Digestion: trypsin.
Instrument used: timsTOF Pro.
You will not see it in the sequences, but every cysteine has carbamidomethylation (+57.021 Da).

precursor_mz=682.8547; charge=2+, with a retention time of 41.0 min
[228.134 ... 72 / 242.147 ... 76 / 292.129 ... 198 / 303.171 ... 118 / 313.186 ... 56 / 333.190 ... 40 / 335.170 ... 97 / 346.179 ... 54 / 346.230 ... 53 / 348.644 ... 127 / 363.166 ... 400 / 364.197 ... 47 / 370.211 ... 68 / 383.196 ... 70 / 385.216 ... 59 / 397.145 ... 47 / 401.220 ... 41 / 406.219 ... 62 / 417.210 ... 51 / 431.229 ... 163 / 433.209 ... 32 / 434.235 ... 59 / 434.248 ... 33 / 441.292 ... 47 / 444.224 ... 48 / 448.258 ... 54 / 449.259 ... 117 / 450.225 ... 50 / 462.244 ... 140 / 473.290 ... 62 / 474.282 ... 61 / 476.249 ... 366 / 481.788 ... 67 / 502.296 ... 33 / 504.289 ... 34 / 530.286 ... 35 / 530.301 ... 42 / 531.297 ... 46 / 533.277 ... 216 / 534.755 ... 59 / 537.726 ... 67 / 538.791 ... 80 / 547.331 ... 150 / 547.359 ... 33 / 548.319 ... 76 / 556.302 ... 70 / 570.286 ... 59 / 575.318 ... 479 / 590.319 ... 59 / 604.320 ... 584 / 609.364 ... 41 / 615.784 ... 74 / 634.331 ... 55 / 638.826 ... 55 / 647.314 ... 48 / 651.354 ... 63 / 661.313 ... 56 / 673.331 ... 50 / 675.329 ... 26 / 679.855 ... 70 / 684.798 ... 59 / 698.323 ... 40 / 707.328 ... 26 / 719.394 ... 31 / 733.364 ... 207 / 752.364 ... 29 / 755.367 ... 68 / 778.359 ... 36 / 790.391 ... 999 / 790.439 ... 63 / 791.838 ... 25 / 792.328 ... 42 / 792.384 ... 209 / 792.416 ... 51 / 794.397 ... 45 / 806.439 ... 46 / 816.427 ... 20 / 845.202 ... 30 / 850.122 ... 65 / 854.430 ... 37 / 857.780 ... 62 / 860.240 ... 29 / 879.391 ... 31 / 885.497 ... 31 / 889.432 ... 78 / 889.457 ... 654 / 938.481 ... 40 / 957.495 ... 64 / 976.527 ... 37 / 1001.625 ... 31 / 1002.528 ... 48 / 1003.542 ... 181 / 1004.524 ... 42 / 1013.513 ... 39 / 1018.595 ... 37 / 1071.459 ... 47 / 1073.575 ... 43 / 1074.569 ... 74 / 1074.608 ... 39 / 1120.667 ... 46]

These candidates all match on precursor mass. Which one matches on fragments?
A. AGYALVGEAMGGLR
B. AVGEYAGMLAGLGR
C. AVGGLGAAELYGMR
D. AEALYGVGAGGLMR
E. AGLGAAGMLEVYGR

Best fit: A
Matched ions (b and y): 10 for A, 2 for B, 2 for C, 3 for D and 2 for E.

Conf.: high
Fragment assignments:
- 228.134: GGL internal
- 292.129: b3
- 335.170: a4
- 363.166: b4
- 385.216: y4-NH3
- 448.258: a5
- 476.249: b5
- 575.318: b6
- 604.320: y6
- 638.826: y13-NH3^2
- 733.364: y7
- 790.391: y8
- 889.457: y9
- 1002.528: y10
- 1073.575: y11